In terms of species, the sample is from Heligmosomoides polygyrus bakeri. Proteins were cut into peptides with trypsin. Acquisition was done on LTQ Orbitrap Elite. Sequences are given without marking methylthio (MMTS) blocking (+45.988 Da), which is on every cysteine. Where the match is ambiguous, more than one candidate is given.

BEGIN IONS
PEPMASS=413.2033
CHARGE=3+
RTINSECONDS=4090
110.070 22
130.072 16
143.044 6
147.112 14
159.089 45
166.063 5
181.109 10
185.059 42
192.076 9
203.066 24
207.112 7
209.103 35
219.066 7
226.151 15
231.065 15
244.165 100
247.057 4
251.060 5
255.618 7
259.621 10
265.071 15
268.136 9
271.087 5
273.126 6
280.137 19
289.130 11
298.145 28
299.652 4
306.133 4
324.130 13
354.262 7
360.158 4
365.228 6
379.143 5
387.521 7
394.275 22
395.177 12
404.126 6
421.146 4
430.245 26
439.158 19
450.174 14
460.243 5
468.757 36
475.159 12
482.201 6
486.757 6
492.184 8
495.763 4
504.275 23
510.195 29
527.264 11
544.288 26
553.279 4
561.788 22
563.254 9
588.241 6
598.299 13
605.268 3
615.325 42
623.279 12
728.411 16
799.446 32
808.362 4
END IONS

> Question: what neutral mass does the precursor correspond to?
Using (m/z − 1.00728) × 3, the mass is 1236.588 Da.

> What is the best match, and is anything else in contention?
DDAHAIANWPK
P(correct): 99%

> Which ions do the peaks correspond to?
  110.070 H immonium
  147.112 y1
  159.089 W immonium
  181.109 int(AH-CO)
  203.066 a2
  207.112 y3-NH3²⁺
  209.103 int(AH)
  244.165 y2
  299.652 y5-NH3²⁺
  324.130 int(DAH)
  421.146 b4-H2O
  430.245 y3
  439.158 b4
  460.243 y8-NH3²⁺
  468.757 y8²⁺
  482.201 a5
  492.184 b5-H2O
  495.763 y9-NH3²⁺
  504.275 y9²⁺
  510.195 b5
  527.264 y4-NH3
  544.288 y4
  553.279 y10-NH3²⁺
  561.788 y10²⁺
  598.299 y5-NH3
  605.268 b6-H2O
  615.325 y5
  623.279 b6
  728.411 y6
  799.446 y7
  808.362 b8

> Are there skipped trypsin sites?
No missed sites.

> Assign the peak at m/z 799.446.
The identity of the m/z 799.446 peak is y7: the last 7 residues (AIANWPK), charge 1+.

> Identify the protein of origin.
SCP domain-containing protein (HPBE_LOCUS10165, A0A183FQW3), residues 13 to 23.

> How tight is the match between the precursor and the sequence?
We calculate m/z 413.2035, so the error is -0.5 ppm.